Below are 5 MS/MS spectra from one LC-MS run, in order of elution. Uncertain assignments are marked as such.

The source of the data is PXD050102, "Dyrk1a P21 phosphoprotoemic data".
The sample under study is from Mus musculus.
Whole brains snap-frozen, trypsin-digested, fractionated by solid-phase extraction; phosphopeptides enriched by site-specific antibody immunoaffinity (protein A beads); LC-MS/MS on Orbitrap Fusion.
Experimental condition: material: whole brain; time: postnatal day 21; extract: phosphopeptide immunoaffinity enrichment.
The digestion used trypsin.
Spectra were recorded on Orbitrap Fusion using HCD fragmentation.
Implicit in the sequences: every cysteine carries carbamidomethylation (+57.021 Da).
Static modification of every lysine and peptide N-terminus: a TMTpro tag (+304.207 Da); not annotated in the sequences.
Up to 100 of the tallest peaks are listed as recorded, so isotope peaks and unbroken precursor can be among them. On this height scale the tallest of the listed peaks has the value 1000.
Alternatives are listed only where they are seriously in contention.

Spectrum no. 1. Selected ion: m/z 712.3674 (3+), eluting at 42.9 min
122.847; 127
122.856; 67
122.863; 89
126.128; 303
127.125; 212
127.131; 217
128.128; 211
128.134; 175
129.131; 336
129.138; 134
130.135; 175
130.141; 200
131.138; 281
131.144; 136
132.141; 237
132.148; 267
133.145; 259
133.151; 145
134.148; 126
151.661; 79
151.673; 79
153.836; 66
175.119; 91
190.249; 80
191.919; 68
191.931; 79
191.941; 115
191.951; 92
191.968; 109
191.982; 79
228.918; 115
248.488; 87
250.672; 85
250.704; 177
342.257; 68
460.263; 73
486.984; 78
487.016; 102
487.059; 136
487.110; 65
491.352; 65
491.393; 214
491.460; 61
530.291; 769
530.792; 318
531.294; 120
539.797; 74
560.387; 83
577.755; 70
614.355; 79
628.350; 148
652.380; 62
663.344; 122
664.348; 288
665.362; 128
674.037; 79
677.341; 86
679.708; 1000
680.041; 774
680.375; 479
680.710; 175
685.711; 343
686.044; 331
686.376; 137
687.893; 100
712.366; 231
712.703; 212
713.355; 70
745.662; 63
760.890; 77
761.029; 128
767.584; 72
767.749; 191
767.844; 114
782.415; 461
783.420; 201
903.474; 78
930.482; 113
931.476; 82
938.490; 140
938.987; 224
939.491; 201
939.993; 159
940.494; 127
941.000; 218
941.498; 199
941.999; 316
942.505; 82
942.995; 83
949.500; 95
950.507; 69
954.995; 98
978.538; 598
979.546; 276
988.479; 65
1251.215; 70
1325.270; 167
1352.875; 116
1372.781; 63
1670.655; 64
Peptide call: TEEVRAS[Phospho]PVPGPGTPTR
Posterior probability: 0.90
Competing matches: -
Precursor mass error: +2.8 ppm | Explained intensity: 55% | Bonds covered: 5 of 16 | Order not shown by the fragments: T1-E3, V4-R5, A6-S7, P8-V9, P10-T16
Marked peaks: y1+ 175.119; y8+ 782.415; y10+ 978.538; b3+ 664.348; b5++ 460.263; b9++ 677.341; b7-H3PO4++ 530.291; precursor-H3PO4+++ 679.708; precursor+++ 712.366; tag reporter 126.128; tag reporter 127.125; tag reporter 127.131; tag reporter 128.128; tag reporter 128.134; tag reporter 129.131; tag reporter 129.138; tag reporter 130.135; tag reporter 130.141; tag reporter 131.138; tag reporter 131.144; tag reporter 132.141; tag reporter 132.148; tag reporter 133.145; tag reporter 133.151; tag reporter 134.148; b7-H3PO4++ iso1 530.792; b7-H3PO4++ iso2 531.294; precursor-H3PO4+++ iso1 680.041; precursor-H3PO4+++ iso2 680.375; precursor-H3PO4+++ iso3 680.710; precursor+++ iso1 712.703; y8+ iso1 783.420; y10+ iso1 979.546

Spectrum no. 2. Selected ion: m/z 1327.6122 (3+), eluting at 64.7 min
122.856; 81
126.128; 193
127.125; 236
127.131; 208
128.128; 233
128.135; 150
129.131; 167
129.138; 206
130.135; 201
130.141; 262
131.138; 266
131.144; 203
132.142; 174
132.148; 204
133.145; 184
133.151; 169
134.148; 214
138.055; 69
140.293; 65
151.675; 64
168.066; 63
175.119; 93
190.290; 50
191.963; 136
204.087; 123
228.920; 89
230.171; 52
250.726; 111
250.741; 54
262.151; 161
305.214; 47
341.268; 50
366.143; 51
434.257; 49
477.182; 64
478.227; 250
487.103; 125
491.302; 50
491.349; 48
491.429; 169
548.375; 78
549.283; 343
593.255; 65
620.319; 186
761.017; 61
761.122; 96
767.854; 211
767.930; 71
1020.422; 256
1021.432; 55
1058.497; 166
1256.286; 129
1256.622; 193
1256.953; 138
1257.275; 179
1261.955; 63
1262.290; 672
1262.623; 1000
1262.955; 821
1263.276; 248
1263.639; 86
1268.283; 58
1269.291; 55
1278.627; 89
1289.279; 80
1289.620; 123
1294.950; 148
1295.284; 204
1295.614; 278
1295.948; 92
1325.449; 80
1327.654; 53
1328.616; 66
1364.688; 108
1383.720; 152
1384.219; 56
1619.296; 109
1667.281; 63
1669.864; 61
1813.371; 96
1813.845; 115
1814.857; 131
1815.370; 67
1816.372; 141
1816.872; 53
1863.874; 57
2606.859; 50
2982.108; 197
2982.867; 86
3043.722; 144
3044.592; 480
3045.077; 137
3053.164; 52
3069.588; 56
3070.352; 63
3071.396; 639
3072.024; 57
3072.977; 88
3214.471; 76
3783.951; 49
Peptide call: EDAPPEDKES[Phospho]ESEAKLDGETAS[Phospho]DSESR
Posterior probability: 0.40
Competing matches: EDAPPEDKESES[Phospho]EAKLDGETAS[Phospho]DSESR - 0.40
The fragments leave the site open.
Marked peaks (top candidate): y1+ 175.119; y2+ 262.151; y4+ 478.227; y5+ 593.255; b1+ 434.257; b2+ 549.283; b3+ 620.319; b7+ 1058.497; y10-H3PO4+ 1020.422; precursor-H3PO4+++ 1294.950; tag ion 305.214; tag reporter 126.128; tag reporter 127.125; tag reporter 127.131; tag reporter 128.128; tag reporter 128.135; tag reporter 129.131; tag reporter 129.138; tag reporter 130.135; tag reporter 130.141; tag reporter 131.138; tag reporter 131.144; tag reporter 132.142; tag reporter 132.148; tag reporter 133.145; tag reporter 133.151; tag reporter 134.148; y10-H3PO4+ iso1 1021.432; precursor-H3PO4+++ iso1 1295.284; precursor-H3PO4+++ iso2 1295.614; precursor-H3PO4+++ iso3 1295.948

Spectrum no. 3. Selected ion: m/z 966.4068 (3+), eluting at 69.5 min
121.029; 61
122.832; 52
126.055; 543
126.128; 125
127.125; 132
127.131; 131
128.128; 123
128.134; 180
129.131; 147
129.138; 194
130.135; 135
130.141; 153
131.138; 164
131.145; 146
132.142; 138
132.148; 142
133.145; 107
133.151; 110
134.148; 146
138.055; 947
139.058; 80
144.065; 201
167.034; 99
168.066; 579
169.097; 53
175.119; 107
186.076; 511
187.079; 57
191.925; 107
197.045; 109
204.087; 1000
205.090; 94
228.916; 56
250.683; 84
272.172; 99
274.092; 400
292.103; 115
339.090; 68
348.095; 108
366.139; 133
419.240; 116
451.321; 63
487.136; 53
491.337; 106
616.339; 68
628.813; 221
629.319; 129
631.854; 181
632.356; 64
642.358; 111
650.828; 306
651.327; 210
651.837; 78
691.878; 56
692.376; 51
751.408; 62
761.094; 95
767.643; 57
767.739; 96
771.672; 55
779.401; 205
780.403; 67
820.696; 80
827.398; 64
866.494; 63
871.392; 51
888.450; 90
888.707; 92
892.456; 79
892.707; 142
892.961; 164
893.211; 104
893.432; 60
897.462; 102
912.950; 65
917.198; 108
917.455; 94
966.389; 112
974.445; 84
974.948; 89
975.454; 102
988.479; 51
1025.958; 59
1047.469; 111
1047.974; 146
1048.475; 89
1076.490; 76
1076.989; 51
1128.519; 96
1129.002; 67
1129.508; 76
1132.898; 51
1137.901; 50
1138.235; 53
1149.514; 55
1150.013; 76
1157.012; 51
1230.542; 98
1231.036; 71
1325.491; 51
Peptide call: HSSYPAGTEEDEGM[Oxidation]EEELS[Phospho]PFR
Posterior probability: 0.90
Competing matches: -
Precursor mass error: -2.9 ppm | Explained intensity: 22% | Bonds covered: 4 of 21 | Order not shown by the fragments: H1-S3, P5-S19, P20-F21
Marked peaks: y1+ 175.119; y3+ 419.240; b3+ 616.339; b4+ 779.401; y8-H3PO4+ 988.479; a4+ 751.408; tag reporter 126.128; tag reporter 127.125; tag reporter 127.131; tag reporter 128.128; tag reporter 128.134; tag reporter 129.131; tag reporter 129.138; tag reporter 130.135; tag reporter 130.141; tag reporter 131.138; tag reporter 131.145; tag reporter 132.142; tag reporter 132.148; tag reporter 133.145; tag reporter 133.151; tag reporter 134.148; b4+ iso1 780.403

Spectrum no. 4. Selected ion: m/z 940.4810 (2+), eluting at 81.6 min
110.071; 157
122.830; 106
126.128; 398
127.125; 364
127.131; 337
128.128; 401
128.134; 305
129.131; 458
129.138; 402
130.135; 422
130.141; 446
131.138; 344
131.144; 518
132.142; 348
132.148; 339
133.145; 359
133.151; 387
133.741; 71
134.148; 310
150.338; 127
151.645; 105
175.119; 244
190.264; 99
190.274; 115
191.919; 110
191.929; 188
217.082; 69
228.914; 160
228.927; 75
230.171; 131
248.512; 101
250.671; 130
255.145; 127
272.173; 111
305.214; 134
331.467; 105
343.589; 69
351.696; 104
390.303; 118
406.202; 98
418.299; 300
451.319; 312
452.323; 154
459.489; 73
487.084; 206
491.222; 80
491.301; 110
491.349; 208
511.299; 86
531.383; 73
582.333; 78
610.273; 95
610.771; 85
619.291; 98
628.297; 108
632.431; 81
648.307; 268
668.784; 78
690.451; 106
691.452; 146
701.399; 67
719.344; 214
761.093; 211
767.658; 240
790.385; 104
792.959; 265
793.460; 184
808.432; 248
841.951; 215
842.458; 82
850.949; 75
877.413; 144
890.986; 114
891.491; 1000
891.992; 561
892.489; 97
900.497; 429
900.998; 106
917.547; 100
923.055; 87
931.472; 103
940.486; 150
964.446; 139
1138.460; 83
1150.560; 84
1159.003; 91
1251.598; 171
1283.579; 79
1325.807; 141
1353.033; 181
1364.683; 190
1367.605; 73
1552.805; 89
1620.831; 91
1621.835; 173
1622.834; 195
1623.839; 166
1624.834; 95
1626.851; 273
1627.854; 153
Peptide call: ILTGS[Phospho]SEPEAAPAPR
Posterior probability: 0.50
Competing matches: ILTGSS[Phospho]EPEAAPAPR - 0.45
The fragments leave the site open.
Marked peaks (top candidate): y1+ 175.119; y2+ 272.173; y5+ 511.299; y6+ 582.333; y8+ 808.432; b1+ 418.299; b2+ 531.383; b3+ 632.431; y2-NH3+ 255.145; y12-H3PO4+ 1150.560; y13-H3PO4+ 1251.598; y14-H3PO4+ 1364.683; a1+ 390.303; precursor-H3PO4++ 891.491; precursor-H2O++ 931.472; tag ion 305.214; tag reporter 126.128; tag reporter 127.125; tag reporter 127.131; tag reporter 128.128; tag reporter 128.134; tag reporter 129.131; tag reporter 129.138; tag reporter 130.135; tag reporter 130.141; tag reporter 131.138; tag reporter 131.144; tag reporter 132.142; tag reporter 132.148; tag reporter 133.145; tag reporter 133.151; tag reporter 134.148; precursor-H3PO4++ iso1 891.992; precursor-H3PO4++ iso2 892.489

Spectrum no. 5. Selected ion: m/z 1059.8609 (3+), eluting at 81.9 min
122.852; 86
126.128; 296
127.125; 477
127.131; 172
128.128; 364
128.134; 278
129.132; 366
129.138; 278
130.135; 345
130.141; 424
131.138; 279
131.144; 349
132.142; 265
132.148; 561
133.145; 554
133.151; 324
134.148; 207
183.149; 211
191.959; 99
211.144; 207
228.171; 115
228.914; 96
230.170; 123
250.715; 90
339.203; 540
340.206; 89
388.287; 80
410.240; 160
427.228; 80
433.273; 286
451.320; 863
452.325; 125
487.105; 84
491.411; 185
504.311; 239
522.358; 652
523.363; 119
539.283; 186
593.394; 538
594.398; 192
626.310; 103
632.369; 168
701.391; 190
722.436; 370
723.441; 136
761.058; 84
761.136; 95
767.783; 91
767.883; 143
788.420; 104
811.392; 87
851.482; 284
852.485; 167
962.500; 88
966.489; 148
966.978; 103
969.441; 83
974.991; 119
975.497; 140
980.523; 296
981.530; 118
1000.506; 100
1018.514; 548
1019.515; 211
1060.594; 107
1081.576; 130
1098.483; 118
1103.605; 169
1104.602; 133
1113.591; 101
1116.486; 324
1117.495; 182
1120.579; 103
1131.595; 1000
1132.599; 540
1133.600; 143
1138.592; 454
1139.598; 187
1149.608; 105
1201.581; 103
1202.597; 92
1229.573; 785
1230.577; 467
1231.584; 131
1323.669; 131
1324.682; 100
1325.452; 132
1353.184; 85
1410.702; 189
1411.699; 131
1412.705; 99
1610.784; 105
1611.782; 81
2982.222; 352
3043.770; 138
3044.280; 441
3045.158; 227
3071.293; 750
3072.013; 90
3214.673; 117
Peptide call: QAQS[Phospho]STEIPLQAESGQGTEEEAAK
Posterior probability: 0.85
Competing matches: QAQSS[Phospho]TEIPLQAESGQGTEEEAAK - 0.10
The fragments leave the site open.
Precursor mass error: +7.5 ppm | Explained intensity: 79% | Bonds covered: 16 of 23 | Order not shown by the fragments: S4-E7, P9-Q11, A12-E13, G15-Q16
Marked peaks (top candidate): y1+ 451.320; y2+ 522.358; y3+ 593.394; y4+ 722.436; y5+ 851.482; y6+ 980.523; y7+ 1081.576; y8+ 1138.592; y10+ 1323.669; y11+ 1410.702; y13+ 1610.784; y16++ 974.991; b1+ 433.273; b2+ 504.311; b3+ 632.369; b7+ 1116.486; b8+ 1229.573; y8-H2O+ 1120.579; y16-NH3++ 966.489; b4-H3PO4+ 701.391; b5-H3PO4+ 788.420; b6-H2O+ 969.441; b7-H3PO4+ 1018.514; b7-H2O+ 1098.483; b8-H3PO4+ 1131.595; a8+ 1201.581; int IP-CO 183.149; int IP 211.144; int PLQ 339.203; int PLQA 410.240; int PLQAE 539.283; int PLQAES 626.310; tag reporter 126.128; tag reporter 127.125; tag reporter 127.131; tag reporter 128.128; tag reporter 128.134; tag reporter 129.132; tag reporter 129.138; tag reporter 130.135; tag reporter 130.141; tag reporter 131.138; tag reporter 131.144; tag reporter 132.142; tag reporter 132.148; tag reporter 133.145; tag reporter 133.151; tag reporter 134.148; int PLQ iso1 340.206; y1+ iso1 452.325; y2+ iso1 523.363; y3+ iso1 594.398; y4+ iso1 723.441; y5+ iso1 852.485; y16++ iso1 975.497; y6+ iso1 981.530; b7-H3PO4+ iso1 1019.515; b7+ iso1 1117.495; b8-H3PO4+ iso1 1132.599; b8-H3PO4+ iso2 1133.600; y8+ iso1 1139.598; b8+ iso1 1230.577; b8+ iso2 1231.584; y10+ iso1 1324.682; y11+ iso1 1411.699; y11+ iso2 1412.705; y13+ iso1 1611.782